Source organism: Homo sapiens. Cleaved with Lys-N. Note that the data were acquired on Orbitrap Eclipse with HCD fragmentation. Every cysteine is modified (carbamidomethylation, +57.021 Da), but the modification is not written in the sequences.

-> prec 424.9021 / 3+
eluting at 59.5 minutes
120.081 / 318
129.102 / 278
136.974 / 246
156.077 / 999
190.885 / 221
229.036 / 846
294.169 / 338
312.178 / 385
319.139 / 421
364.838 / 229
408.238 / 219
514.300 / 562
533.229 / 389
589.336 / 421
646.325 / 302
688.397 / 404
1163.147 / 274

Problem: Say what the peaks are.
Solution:
- 156.077: y1
- 319.139: y2
- 533.229: y4
- 646.325: y5
- 514.300: b5

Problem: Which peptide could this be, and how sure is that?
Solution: KALNSIIDVYH, 99%